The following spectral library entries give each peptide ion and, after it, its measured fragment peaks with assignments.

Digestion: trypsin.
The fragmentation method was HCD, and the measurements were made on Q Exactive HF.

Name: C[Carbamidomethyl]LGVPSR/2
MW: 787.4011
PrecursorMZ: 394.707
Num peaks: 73
57.253 4
57.256 2
69.801 2
70.066 9 imm P
72.081 32 imm V
72.972 2
74.061 3
84.045 9
84.081 7
86.097 37 imm L/I
86.102 3
101.071 3
102.055 12
110.071 3
120.081 4
129.102 14
130.086 4
133.032 3
133.043 20 a1
136.076 6
144.012 3
147.113 5
155.118 8
158.092 3 y1-NH3
160.225 2
161.038 7
173.128 6
175.119 21 y1
177.572 2
183.112 8
185.093 3 internal-PS
185.165 6
187.144 22
201.105 5
201.123 7
215.139 4
228.116 5
229.099 9
246.097 3
246.126 83 a2
257.092 2
274.121 11 b2
303.887 2
320.170 2
331.142 21 b3
341.193 2 y3-H2O
342.176 12 y3-NH3
344.164 2
359.202 39 y3
375.235 12
383.679 2
385.705 4 parent-H2O^2
386.201 2
402.219 3
404.964 3
449.213 4
458.268 5 y4
474.301 6
502.394 2
506.241 2
515.203 2
515.292 100 y5
515.367 2
515.382 4
535.301 2
550.260 2
572.344 4
573.341 9
577.294 6
578.257 3
603.336 3
628.376 10 y6
654.172 2
Confidence: 95%